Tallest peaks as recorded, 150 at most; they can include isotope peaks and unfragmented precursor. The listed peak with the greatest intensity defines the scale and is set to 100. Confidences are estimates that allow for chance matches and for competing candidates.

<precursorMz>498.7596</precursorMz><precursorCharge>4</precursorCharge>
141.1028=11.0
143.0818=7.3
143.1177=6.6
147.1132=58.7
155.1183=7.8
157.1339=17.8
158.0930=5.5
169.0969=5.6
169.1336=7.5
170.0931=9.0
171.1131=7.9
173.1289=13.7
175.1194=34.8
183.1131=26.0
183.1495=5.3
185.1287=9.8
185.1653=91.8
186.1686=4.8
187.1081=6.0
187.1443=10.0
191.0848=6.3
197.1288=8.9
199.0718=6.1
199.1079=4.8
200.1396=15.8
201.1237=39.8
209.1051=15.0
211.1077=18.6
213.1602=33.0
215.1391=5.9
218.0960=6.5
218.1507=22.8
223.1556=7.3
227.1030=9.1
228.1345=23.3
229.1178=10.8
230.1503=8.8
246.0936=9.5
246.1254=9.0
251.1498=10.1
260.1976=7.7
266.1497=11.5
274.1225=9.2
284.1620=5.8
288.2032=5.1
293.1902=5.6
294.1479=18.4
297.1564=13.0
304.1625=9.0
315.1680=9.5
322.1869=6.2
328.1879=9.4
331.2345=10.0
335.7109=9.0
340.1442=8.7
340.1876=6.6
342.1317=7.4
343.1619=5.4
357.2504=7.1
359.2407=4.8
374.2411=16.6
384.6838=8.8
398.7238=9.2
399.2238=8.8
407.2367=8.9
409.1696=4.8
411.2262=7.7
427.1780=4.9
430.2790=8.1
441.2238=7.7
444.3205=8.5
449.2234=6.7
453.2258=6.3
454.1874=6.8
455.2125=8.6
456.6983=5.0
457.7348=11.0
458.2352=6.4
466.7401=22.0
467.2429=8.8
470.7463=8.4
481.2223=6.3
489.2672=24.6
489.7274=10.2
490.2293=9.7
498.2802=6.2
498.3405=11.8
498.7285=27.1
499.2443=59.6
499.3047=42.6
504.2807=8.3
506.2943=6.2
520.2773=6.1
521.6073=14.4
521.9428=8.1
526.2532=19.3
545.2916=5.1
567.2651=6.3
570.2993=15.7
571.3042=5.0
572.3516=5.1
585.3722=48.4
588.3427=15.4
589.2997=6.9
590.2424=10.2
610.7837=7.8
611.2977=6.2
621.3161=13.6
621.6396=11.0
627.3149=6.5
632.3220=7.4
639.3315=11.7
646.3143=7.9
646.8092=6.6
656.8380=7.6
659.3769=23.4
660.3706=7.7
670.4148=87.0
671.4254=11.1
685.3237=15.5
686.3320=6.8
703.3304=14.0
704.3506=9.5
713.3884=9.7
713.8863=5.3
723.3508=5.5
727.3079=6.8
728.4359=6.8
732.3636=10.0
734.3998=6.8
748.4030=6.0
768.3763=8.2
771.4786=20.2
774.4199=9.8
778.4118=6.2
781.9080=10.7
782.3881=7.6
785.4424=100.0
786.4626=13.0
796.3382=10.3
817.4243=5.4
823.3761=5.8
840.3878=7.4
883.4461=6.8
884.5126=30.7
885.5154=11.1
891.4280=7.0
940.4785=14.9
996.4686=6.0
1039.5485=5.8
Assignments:
147.1132	y1 +K
218.1507	y2 +A
374.2411	y4 +GV
489.2672	y5 +N[Deamidated]
588.3427	y6 +V
659.3769	y7 +A
398.7238	y8++ +H
266.1497	y8+++
940.4785	y10 +GS
470.7463	y10++
1039.5485	y11 +V
520.2773	y11++
656.8380	y13++ +C[Carbamidomethyl]I
713.3884	y14++ +L
781.9080	y15++ +H
521.6073	y15+++
817.4243	y16++ +A
545.2916	y16+++
228.1345	b2 +IN
567.2651	b5 +MAH
840.3878	b7 +LC[Carbamidomethyl]
201.1237	y2-NH3
211.1077	b2-NH3
200.1396	a2
322.1869	internal AHL
340.1442	internal MAH
343.1619	internal AVN[Deamidated]G
453.2258	internal MAHL
454.1874	internal NMAH
399.2238	y8++ isotope
521.9428	y15+++ isotope
713.8863	y14++ isotope
Call: INMAHLC[Carbamidomethyl]IVGSHAVN[Deamidated]GVAK
Reliability: 99%
Other contenders: nothing close
Mods: carbamidomethylation on C7 and deamidation on N15
Chemical formula: C85H142N26O25S2
Calculated monoisotopic mass: 1991.0081 Da
Precursor error: +0.6 ppm
Intensity explained: 22%
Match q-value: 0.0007
Protein: Glycogen phosphorylase, liver form (PYGL, P06737)
Residues: 440-458
Organism: Homo sapiens
Order not fixed by the main ion series: I1-N2, G10-S11, G16-V17

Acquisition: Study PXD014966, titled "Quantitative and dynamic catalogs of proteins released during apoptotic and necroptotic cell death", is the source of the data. The sample under study is from Homo sapiens. Experimental condition: time: 1 h; method: label-free. Protein digestion was performed with trypsin. MS2 fragmentation method: HCD.